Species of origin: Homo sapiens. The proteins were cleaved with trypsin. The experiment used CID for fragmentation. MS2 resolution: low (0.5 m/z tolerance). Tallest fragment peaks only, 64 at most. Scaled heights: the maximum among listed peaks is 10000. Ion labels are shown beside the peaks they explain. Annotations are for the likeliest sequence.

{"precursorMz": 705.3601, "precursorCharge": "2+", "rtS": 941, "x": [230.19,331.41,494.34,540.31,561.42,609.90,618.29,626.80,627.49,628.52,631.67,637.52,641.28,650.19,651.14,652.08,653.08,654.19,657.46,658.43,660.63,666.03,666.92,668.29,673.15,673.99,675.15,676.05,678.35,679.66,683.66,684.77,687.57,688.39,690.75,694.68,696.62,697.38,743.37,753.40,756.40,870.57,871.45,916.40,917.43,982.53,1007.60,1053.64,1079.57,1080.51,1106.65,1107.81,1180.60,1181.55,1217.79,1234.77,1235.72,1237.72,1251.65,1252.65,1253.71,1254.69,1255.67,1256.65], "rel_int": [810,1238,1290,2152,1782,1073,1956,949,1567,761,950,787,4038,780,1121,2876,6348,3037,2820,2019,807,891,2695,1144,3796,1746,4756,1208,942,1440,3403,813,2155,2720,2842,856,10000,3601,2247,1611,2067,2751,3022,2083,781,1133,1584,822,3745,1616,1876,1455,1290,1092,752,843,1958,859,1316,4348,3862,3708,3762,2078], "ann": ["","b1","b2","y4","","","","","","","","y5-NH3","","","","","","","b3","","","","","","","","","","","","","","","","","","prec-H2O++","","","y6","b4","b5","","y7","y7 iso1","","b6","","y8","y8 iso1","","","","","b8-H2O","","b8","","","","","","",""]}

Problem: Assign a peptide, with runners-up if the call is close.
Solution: {"(tmt)-TYYVNHNNR": 0.99}

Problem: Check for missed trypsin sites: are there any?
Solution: The peptide contains none.

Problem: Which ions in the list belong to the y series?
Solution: y4, y6, y7 and y8.

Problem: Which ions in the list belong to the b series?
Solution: b1, b2, b3, b4, b5, b6 and b8.